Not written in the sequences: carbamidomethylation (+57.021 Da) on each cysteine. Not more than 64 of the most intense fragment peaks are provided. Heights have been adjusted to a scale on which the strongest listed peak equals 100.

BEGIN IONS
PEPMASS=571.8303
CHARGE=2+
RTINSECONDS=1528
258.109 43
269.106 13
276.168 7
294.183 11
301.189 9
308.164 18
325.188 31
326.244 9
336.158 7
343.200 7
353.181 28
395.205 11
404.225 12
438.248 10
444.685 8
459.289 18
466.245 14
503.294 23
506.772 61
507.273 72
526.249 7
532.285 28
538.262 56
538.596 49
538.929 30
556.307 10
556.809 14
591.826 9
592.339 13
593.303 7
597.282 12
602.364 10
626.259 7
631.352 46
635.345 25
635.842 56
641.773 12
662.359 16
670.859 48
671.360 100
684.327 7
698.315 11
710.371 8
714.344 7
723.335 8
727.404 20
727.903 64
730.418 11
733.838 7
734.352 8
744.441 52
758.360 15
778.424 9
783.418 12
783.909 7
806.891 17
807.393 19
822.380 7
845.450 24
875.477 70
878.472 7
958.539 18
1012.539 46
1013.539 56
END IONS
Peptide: ALLDQVGLGTR
Posterior probability: 90%
Close rivals: n/a
Mods: none | Monoisotopic mass: 1141.6455 Da | Share of listed intensity explained: 6% | Bonds covered: 6 of 10 | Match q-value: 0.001 | Organism: Myxococcus xanthus | Precursor neutral mass: 1141.646 Da | Order taken from the database: A1-L2, G7-G9, T10-R11
Peak annotations: y2 = 276.168; y5 = 503.294; y6 = 602.364; y7 = 730.418; y8 = 845.450; y9 = 958.539

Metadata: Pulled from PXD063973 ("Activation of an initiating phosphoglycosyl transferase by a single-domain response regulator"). Taxon: Myxococcus xanthus DK 1622. Experimental condition: strain: DK1622 background; material: cells. Digestion of the proteins employed trypsin. MS instrument: Orbitrap Exploris 480 | fragmentation: HCD.